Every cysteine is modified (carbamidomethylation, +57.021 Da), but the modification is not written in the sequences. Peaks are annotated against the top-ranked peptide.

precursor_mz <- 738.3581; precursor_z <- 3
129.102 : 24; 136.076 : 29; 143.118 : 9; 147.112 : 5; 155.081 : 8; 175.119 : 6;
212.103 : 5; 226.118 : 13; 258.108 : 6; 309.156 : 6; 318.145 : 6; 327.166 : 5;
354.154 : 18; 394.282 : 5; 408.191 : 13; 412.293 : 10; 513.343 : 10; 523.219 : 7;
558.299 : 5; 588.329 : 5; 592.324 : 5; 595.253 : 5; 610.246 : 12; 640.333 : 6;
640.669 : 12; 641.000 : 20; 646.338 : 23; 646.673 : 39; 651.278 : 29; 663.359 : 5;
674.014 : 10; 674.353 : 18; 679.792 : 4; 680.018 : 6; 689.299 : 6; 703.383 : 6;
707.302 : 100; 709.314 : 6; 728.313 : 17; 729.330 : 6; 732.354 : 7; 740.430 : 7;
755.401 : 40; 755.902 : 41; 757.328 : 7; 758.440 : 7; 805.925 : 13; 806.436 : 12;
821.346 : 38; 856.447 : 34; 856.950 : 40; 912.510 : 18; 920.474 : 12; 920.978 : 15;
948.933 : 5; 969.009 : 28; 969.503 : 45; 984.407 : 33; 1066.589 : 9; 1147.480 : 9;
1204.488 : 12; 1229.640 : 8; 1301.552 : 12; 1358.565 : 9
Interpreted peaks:
147.112 y1
408.191 y3
523.219 y4
610.246 y5
707.302 y6
354.154 y6^2
821.346 y7
984.407 y8
1147.480 y9
1204.488 y10
1301.552 y11
651.278 y11^2
1358.565 y12
679.792 y12^2
728.313 y13^2
412.293 b4
513.343 b5
758.440 b8
912.510 b10
1066.589 b12
1229.640 b13
129.102 y1-18
689.299 y6-18
948.933 y18-18^2
394.282 b4-18
740.430 b8-18
143.118 a2
732.354 prec-18^3
155.081 internal-GP
212.103 internal-NP
309.156 internal-GPGP
318.145 internal-PGY
595.253 internal-PGYYN
136.076 Y immonium
Leading candidate: GLKLTSTGPGPGYYNPSDCTK
Conf.: 99%
Chemical formula: C96H149N25O33S; Theoretical neutral mass: 2212.0470 Da; Neutral mass: 2212.052 Da; Stretches of unproven order: G1-L4, S6-G8, C19-T20

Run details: Conditions of this sample: run type: standard. The technique used to fragment the peptides was HCD. These are synthetic peptides, not a digest.